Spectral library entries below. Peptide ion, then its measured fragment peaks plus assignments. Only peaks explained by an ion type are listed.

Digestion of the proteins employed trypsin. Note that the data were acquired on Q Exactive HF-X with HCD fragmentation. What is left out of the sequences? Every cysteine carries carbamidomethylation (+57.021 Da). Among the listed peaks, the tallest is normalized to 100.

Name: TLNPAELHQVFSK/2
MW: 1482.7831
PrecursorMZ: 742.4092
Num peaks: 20
120.083 86 immonium F
129.104 16 y1-18
147.115 17 y1
187.147 100 a2
215.142 83 b2
234.148 26 y2
298.145 12 int(PAE)
329.188 25 b3
381.219 22 y3
578.321 87 y10(2+)
608.348 13 y5
626.318 12 b6
626.831 13 y11-17(2+)
635.339 65 y11(2+)
745.413 24 y6
858.499 22 y7
987.540 17 y8
1058.572 13 y9
1155.630 95 y10
1269.678 21 y11
Confidence: confident, 99%

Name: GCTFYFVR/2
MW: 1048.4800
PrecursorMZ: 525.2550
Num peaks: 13
120.083 100 immonium F
136.078 36 immonium Y
158.094 8 y1-17
175.122 46 y1
190.068 14 a2
218.063 31 b2
274.190 8 y2
301.101 7 b3-18
407.722 21 y6-18(2+)
421.262 32 y3
584.327 72 y4
731.397 68 y5
832.446 90 y6
Confidence: confident, 99%

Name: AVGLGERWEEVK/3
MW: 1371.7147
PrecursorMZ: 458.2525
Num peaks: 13
102.057 11 immonium E
129.104 60 y1-18
130.088 33 y1-17
143.120 100 a2
147.115 65 y1
171.115 28 b2
228.137 5 b3
246.184 23 y2
516.768 8 y8(2+)
573.309 11 y9(2+)
601.820 66 y10(2+)
651.358 6 y11(2+)
1032.519 4 y8
Confidence: confident, 99%